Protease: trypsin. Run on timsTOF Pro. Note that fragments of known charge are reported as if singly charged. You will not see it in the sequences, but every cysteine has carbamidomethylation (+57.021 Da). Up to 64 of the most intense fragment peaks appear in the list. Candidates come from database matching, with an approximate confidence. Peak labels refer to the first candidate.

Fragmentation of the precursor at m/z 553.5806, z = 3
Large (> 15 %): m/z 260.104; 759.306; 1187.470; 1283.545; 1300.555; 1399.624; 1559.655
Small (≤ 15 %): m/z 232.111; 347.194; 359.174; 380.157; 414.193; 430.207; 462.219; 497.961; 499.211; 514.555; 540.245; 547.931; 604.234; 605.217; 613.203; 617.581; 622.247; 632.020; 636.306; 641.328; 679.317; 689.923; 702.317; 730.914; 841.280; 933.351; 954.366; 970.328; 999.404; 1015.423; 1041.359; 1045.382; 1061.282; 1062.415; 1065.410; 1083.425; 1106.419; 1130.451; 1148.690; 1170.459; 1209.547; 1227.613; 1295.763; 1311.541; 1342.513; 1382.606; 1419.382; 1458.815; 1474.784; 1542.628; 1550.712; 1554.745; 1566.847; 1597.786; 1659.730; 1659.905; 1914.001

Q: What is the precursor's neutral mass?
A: Mass (neutral) 1657.720 Da, computed as (m/z − 1.00728) × 3.

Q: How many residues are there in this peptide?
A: Residues: 14.

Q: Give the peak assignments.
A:
ion	m/z
y3 +EAK	347.194
y4 +D	462.219
y5 +C	622.247
y6 +H	759.306
y6(2+)	380.157
y8 +QQ	1015.423
y9 +D	1130.451
y10 +G	1187.470
y11 +L	1300.555
y12 +V	1399.624
y13 +C	1559.655
b2 +VC	260.104
b3 +V	359.174
y5-18	604.234
y5-17	605.217
y8-18(2+)	499.211
y12-17	1382.606
y13-17	1542.628
a2	232.111

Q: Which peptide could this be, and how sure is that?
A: VCVLGDQQHCDEAK 0.99

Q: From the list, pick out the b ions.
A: b2 and b3.

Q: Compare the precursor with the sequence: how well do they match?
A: The error is +0.7 ppm, given a calculated m/z of 553.5802.

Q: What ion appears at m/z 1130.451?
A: The ion y9 gives the peak at m/z 1130.451; it corresponds to the last 9 residues (DQQHCDEAK), charge 1+.

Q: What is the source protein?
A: Ribosomal protein (Rpl10a, Q5XJF6), residues 65 to 78.